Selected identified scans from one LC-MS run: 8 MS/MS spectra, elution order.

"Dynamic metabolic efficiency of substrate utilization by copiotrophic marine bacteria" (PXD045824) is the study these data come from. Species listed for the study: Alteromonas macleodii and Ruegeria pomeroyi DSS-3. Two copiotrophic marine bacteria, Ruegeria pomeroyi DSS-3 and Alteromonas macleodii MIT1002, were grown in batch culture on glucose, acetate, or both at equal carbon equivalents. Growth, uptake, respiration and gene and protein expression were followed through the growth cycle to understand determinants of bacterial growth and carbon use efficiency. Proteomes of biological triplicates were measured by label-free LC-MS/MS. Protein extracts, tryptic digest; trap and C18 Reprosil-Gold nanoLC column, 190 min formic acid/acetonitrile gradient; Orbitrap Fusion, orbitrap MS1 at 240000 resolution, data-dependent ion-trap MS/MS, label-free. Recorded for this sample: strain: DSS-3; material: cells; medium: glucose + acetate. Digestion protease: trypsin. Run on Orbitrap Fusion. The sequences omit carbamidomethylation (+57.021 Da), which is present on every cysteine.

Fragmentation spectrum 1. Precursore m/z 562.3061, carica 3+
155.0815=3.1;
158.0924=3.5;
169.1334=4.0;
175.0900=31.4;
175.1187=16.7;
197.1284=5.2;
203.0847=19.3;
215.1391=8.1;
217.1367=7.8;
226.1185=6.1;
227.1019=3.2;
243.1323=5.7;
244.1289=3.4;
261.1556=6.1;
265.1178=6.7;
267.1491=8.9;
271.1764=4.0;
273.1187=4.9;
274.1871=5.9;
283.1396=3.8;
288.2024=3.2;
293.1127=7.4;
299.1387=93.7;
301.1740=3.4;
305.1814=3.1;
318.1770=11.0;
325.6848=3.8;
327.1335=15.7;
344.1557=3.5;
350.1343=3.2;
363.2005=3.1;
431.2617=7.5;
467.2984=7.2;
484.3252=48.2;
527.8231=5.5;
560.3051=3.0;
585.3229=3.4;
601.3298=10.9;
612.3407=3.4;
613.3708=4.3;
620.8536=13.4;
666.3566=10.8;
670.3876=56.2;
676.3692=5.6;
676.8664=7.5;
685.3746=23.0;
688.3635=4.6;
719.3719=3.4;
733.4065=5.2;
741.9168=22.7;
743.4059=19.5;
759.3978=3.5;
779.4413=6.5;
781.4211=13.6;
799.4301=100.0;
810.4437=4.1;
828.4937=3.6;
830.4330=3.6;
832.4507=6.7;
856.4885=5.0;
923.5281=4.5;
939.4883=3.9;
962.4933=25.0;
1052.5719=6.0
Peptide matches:
  AMIEADRPLKEIGNK (confidence 0.99)
Error: -0.8 ppm
Fragment ions:
175.0900  a_2
203.0847  b_2
244.1289  y_2-NH3
261.1556  y_2
318.1770  y_3
431.2617  y_4
527.8231  y_9++
560.3051  y_5
612.3407  y_11-NH3++
620.8536  y_11++
670.3876  y_6-H2O
676.3692  y_12-H2O++
676.8664  y_12-NH3++
685.3746  y_12++
733.4065  y_13-NH3++
741.9168  y_13++
Probable second peptide in the scan: RDVLTTGIAASPGAATGK (3+, m/z 562.64): y_3 305.1814, y_7 601.3298, y_8 688.3635, b_7 743.4059, y_9 759.3978, y_10 830.4330, b_8 856.4885

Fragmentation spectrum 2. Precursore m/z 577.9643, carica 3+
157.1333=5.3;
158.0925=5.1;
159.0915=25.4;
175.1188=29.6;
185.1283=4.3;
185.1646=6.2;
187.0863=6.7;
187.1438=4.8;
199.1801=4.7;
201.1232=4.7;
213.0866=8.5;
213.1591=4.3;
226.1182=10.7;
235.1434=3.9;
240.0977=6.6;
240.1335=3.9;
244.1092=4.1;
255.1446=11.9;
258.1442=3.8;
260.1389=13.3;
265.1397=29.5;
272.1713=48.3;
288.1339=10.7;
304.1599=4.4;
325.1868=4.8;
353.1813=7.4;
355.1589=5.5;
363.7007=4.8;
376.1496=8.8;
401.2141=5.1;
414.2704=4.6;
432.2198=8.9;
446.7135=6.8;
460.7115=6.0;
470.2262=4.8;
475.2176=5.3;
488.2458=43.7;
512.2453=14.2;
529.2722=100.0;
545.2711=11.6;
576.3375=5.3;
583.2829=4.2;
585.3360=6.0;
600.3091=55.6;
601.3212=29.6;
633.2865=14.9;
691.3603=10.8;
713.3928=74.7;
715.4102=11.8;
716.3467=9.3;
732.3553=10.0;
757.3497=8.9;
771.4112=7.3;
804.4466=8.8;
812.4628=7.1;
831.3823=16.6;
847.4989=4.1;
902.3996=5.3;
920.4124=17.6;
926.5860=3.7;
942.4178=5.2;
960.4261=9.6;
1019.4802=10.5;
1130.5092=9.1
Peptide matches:
  TWKEPDYVLAPQER (confidence 0.90)
Error: +4.8 ppm
Fragment ions:
157.1333  internal LA-CO
158.0925  y_1-NH3
159.0915  immonium W
175.1188  y_1
185.1283  internal LA
185.1646  internal VL-CO
213.0866  internal PD
213.1591  internal VL
226.1182  internal PQ
240.1335  internal KE-H2O
258.1442  internal KE
260.1389  a_2
265.1397  y_4++
288.1339  b_2
304.1599  y_2
355.1589  internal PQE
376.1496  internal PDY
432.2198  y_3
460.7115  b_7++
470.2262  internal KEPD
475.2176  internal PDYV
512.2453  y_4-NH3
529.2722  y_4
545.2711  b_4
583.2829  y_5-NH3
600.3091  y_5
713.3928  y_6
757.3497  b_6
812.4628  y_7
902.3996  b_7-H2O
920.4124  b_7
1019.4802  b_8
Probable second peptide in the scan: KATINGWEDDLSEPR (3+, m/z 577.61): y_2 272.1713, y_3 401.2141, b_4 414.2704, y_4 488.2458, b_6 585.3360, b_7 771.4112, y_7 831.3823, y_8 960.4261, b_10 1130.5092

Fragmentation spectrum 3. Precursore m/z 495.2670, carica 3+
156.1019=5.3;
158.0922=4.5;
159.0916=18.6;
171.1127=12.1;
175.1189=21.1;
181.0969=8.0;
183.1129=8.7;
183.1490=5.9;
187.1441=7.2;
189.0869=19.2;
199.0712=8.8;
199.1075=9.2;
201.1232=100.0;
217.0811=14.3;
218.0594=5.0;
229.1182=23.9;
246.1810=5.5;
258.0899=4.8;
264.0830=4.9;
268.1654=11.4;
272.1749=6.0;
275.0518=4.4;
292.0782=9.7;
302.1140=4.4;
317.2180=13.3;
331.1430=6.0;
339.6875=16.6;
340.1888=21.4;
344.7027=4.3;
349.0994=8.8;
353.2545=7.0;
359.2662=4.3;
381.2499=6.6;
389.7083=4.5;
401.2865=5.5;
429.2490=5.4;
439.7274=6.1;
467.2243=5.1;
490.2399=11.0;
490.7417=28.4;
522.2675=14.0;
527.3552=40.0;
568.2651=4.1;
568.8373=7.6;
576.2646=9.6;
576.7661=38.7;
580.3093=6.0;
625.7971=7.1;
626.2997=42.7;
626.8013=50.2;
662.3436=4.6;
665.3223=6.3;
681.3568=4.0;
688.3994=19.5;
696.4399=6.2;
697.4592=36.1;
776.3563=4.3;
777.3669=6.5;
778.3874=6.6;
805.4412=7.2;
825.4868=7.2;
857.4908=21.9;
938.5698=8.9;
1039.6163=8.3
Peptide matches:
  DTMPTLESHILVK (confidence 0.90)
Error: +2.7 ppm
Fragment ions:
189.0869  a_2
199.0712  b_2-H2O
217.0811  b_2
246.1810  y_2
359.2662  y_3
568.8373  y_10++
696.4399  y_6
825.4868  y_7
938.5698  y_8
1039.6163  y_9

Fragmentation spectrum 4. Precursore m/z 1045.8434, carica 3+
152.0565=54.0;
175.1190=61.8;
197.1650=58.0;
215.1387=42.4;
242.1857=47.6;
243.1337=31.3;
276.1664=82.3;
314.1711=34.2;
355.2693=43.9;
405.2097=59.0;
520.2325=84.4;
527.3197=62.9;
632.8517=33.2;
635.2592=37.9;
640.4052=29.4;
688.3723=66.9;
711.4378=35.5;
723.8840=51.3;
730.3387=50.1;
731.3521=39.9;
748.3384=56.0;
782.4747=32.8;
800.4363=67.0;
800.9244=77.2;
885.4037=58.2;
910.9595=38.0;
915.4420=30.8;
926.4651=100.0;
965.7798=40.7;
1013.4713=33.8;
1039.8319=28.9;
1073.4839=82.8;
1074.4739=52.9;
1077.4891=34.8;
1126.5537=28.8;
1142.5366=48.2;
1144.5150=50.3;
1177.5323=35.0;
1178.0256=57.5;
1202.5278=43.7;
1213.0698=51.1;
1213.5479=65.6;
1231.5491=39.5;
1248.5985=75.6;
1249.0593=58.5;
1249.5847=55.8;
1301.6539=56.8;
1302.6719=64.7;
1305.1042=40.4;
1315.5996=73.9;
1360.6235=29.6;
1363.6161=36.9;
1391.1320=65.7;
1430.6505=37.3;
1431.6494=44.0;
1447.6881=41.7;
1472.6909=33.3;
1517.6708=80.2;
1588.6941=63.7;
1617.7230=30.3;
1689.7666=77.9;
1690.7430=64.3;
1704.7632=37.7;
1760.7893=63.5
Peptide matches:
  KLLGDLAAAEAGHQATASDLESTHLDDETR (confidence 0.99)
Error: -1.0 ppm
Fragment ions:
175.1190  y_1
215.1387  internal LE-CO
242.1857  b_2
243.1337  internal LE
276.1664  y_2
355.2693  b_3
405.2097  y_3
520.2325  y_4
527.3197  b_5
635.2592  y_5
640.4052  b_6
688.3723  b_14++
711.4378  b_7
723.8840  b_15++
730.3387  y_6-H2O
748.3384  y_6
782.4747  b_8
800.9244  b_17-H2O++
885.4037  y_7
910.9595  b_19++
1013.4713  y_18++
1039.8319  precursor-H2O+++
1073.4839  y_9
1077.4891  y_20++
1177.5323  y_22++
1178.0256  y_22++ 13C
1202.5278  y_10
1305.1042  y_25++
1315.5996  y_11
1391.1320  y_27++
1430.6505  y_12
1431.6494  y_12 13C
1447.6881  y_28++
1472.6909  b_29-NH3++
1517.6708  y_13
1588.6941  y_14
1689.7666  y_15
1760.7893  y_16

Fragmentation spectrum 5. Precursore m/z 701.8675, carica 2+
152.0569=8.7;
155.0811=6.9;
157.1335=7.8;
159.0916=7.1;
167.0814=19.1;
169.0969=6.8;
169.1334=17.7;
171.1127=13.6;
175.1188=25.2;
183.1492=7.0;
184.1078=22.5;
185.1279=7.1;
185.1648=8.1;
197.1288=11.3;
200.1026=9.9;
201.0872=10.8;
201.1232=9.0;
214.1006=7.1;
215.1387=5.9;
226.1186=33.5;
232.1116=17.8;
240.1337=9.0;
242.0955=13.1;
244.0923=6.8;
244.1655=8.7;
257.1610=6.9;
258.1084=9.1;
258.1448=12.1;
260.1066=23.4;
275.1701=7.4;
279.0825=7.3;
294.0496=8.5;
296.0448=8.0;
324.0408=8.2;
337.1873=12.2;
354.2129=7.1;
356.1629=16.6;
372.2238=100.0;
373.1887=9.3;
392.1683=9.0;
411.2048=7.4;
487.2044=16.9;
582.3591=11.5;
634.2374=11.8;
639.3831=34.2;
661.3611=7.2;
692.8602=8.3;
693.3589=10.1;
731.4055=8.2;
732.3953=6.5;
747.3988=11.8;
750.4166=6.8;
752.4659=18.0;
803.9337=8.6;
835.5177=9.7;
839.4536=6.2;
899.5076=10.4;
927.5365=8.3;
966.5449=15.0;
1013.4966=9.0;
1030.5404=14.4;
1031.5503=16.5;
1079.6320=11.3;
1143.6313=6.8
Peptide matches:
  QMIMM(+15.99)IGPLPQK (confidence 0.99)
Error: +1.6 ppm
Fragment ions:
155.0811  internal GP
171.1127  internal IG
226.1186  internal PQ
232.1116  a_2
242.0955  b_2-H2O
257.1610  y_2-H2O
258.1448  y_2-NH3
260.1066  b_2
275.1701  y_2
279.0825  internal MM(+15.99)
354.2129  y_3-H2O
356.1629  b_3-NH3
372.2238  y_3
373.1887  b_3
392.1683  internal IMM(+15.99)
487.2044  b_4-NH3
582.3591  y_5
634.2374  b_5-NH3
639.3831  y_6
692.8602  precursor-H2O++
693.3589  precursor-NH3++
752.4659  y_7
899.5076  y_8
966.5449  y_9-CH4SO
1013.4966  b_9-H2O
1030.5404  y_9
1031.5503  y_9 13C
1079.6320  y_10-CH4SO
1143.6313  y_10

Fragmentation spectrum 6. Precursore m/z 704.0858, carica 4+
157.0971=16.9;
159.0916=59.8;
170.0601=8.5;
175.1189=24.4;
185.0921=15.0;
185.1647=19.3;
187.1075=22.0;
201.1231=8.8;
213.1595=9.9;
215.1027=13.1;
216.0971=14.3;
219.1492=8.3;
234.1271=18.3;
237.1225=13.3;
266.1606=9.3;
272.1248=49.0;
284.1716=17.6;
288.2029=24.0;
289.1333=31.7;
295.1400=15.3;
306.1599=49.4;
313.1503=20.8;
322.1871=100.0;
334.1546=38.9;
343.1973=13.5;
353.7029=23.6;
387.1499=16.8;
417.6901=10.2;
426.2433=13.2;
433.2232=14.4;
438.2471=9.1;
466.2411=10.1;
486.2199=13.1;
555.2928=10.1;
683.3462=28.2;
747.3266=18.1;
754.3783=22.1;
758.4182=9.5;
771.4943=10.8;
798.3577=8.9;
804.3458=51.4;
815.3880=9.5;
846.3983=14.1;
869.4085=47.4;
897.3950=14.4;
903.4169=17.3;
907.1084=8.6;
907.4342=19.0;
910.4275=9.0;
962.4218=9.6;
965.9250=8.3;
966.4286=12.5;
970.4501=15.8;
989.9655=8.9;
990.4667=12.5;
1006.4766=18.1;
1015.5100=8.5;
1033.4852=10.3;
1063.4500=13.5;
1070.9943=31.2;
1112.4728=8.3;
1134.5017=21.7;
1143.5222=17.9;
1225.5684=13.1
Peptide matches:
  WFVLSDSPPERDVEWTDAGAEAAHK (confidence 0.99)
Error: +1.7 ppm
Fragment ions:
159.0916  immonium W
266.1606  y_2-H2O
272.1248  internal AEA
284.1716  y_2
306.1599  a_2
334.1546  b_2
387.1499  internal SDSP
426.2433  y_4
433.2232  b_3
555.2928  y_5
683.3462  y_7
754.3783  y_8
869.4085  y_9
970.4501  y_10
989.9655  y_18++
990.4667  y_18++ 13C
1033.4852  y_19++
1134.5017  y_21++

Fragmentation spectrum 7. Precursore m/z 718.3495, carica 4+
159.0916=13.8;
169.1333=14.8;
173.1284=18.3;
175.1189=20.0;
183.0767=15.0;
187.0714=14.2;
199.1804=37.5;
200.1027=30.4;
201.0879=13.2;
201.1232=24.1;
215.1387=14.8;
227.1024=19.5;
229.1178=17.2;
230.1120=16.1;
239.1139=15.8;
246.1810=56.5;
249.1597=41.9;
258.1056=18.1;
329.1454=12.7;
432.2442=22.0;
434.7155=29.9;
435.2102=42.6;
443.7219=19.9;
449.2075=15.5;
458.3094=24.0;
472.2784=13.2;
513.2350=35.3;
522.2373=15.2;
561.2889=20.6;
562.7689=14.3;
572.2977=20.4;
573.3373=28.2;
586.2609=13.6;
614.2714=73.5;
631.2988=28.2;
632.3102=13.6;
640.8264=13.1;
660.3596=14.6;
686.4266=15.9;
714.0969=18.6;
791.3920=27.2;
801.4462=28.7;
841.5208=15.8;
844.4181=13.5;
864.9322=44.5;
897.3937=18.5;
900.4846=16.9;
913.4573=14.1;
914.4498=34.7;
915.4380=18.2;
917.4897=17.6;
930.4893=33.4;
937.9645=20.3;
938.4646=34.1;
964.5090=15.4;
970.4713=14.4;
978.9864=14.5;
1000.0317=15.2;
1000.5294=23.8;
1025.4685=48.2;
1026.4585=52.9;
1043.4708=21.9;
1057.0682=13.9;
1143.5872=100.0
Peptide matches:
  QTMRNPWEVFAETHPEGTVVEGEVK (confidence 0.99)
Error: -0.6 ppm
Fragment ions:
159.0916  immonium W
173.1284  internal TV-CO
183.0767  internal AE-H2O
187.0714  internal EG
201.0879  internal AE
201.1232  internal TV
227.1024  internal PE
229.1178  internal EV
230.1120  b_2
239.1139  internal TH
246.1810  y_2
432.2442  y_4
449.2075  b_7-NH3++
513.2350  b_8-H2O++
522.2373  b_8++
561.2889  y_5
562.7689  b_9-H2O++
572.2977  y_11++
614.2714  b_5-NH3
631.2988  b_5
632.3102  y_12-NH3++
640.8264  y_12++
660.3596  y_6
714.0969  precursor-NH3++++
791.3920  y_15++
864.9322  y_16++
897.3937  b_7-NH3
914.4498  y_17++
917.4897  y_9
970.4713  y_18-NH3++
978.9864  y_18++
1025.4685  b_8-H2O
1026.4585  b_8-NH3
1043.4708  b_8
1143.5872  y_11

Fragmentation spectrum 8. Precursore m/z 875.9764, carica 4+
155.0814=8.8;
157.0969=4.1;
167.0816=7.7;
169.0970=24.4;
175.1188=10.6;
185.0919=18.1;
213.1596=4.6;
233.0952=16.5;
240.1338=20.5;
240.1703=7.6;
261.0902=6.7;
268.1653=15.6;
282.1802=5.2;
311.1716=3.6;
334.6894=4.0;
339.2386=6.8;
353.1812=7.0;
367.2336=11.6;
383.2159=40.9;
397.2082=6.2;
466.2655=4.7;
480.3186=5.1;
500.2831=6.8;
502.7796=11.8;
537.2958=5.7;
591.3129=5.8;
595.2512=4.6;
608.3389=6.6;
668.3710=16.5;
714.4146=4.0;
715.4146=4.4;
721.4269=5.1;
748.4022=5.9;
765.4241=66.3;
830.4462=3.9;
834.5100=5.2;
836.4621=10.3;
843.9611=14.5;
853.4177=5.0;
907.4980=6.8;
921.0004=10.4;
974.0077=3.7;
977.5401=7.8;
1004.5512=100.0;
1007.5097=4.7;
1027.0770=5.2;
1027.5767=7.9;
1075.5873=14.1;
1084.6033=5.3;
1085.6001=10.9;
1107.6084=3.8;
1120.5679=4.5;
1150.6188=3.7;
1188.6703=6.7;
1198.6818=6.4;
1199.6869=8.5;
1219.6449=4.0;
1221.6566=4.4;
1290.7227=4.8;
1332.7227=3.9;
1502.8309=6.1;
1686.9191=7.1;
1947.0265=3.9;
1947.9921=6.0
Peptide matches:
  EMPSPALAALLGDRQPLGEPGLVLAPAAPPAPLDR (confidence 0.90)
Error: -2.7 ppm
Fragment ions:
155.0814  internal PG
157.0969  internal PS-CO
167.0816  internal PS-H2O
169.0970  internal PA
175.1188  y_1
185.0919  internal PS
213.1596  internal LV
233.0952  a_2
240.1338  internal APA
261.0902  b_2
268.1653  internal PLG
282.1802  internal PAL
311.1716  internal APAA
334.6894  y_6++
353.1812  internal PSPA
367.2336  internal PGLV
383.2159  y_7++
397.2082  internal PLGE
466.2655  internal PSPAL
480.3186  internal PGLVL
500.2831  y_4
502.7796  y_10++
591.3129  internal PPAPLD
595.2512  b_6-H2O
668.3710  y_6
748.4022  y_7-NH3
765.4241  y_7
836.4621  y_8
907.4980  y_9
974.0077  b_19++
1004.5512  y_10
1075.5873  y_11
1188.6703  y_12